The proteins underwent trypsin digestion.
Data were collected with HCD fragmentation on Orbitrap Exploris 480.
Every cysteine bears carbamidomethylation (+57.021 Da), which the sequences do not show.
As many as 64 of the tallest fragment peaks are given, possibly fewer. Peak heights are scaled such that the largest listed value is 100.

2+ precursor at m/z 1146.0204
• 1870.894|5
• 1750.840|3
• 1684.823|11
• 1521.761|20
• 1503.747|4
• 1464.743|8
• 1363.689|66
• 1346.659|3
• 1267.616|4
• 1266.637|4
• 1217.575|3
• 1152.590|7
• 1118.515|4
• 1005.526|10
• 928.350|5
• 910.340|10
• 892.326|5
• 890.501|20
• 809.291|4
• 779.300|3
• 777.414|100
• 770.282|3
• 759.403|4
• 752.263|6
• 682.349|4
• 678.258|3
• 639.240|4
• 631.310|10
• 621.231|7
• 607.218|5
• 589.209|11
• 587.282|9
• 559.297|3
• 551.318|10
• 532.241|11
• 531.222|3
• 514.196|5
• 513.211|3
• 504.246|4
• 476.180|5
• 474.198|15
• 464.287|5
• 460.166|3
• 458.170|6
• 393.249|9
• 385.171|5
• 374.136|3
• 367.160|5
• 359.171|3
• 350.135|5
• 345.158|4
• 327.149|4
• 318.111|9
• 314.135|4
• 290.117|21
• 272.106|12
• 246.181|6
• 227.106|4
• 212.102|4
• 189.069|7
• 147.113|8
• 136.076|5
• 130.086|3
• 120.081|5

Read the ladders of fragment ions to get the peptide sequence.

With m/z 1146.0204 and charge 2+, the precursor has a neutral mass of 2290.026 Da.

y ions: C-terminus first, starting mass water plus a proton (19.018):
y1 147.113: +128.095 = K
y2 246.181: +99.068 = V
y3 393.249: +147.068 = F
y4 464.287: +71.038 = A
y5 551.318: +87.031 = S
y7 777.414: +226.096 = a gap, perhaps E + P
y8 890.501: +113.087 = L/I
y9 1005.526: +115.025 = D
y10 1152.590: +147.064 = F
y11 1266.637: +114.047 = N
y12 1363.689: +97.052 = P
y13 1464.743: +101.054 = T
y14 1521.761: +57.018 = G
y15 1684.823: +163.062 = Y
y(n) 1870.894: +186.071 = a gap, perhaps W, or A + D, or E + G
From the final y ion to the full peptide (MH+): 420.14 = an open gap

b ladder, read from the N-terminal end, beginning with a proton (1.007):
b2 189.069: +188.062 = a gap, perhaps G + M, or S + T
b3 290.117: +101.048 = T
b(n) 607.218: +317.101 = a gap, perhaps M + W
b(n) 770.282: +163.064 = Y
b(n) 928.350: +158.068 = a gap, perhaps A + S, or G + T

b 290.117 plus y 1870.894 differs from the neutral mass plus two protons by 131.03 = M

Result: <188.062>TM<186.071>YGTPNFDL<226.096>SAFVK, incomplete where a mass is shown. Leu and Ile weigh the same, so both are written L.

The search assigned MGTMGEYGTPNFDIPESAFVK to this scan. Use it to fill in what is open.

The gap of 188.062 is MG, calculated 188.062.
The gap of 186.071 is GE, calculated 186.064.
The gap of 226.096 is PE, calculated 226.095.
The whole peptide comes to 2290.029 Da, against 2290.026 measured.

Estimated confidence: 0.99
Fragment ions: 147.11 y1, 246.18 y2, 393.25 y3, 464.29 y4, 551.32 y5, 777.41 y7, 890.50 y8, 1005.53 y9, 1152.59 y10, 1266.64 y11, 1363.69 y12, 682.35 y12^2, 1464.74 y13, 1521.76 y14, 1684.82 y15, 1870.89 y17, 189.07 b2, 290.12 b3, 607.22 b6, 770.28 b7, 928.35 b9, 130.09 y1-NH3, 759.40 y7-H2O, 1346.66 y12-NH3, 1503.75 y14-H2O, 272.11 b3-H2O, 460.17 b5-H2O, 589.21 b6-H2O, 809.29 b8-H2O, 910.34 b9-H2O, 212.10 int. PN, 314.14 int. PES, 318.11 int. MGE, 350.14 int. GEY, 359.17 int. PNF, 385.17 int. PESA, 474.20 int. PNFD, 532.24 int. PESAF, 587.28 int. PNFDI, 631.31 int. PESAFV, 120.08 imm(F), 136.08 imm(Y)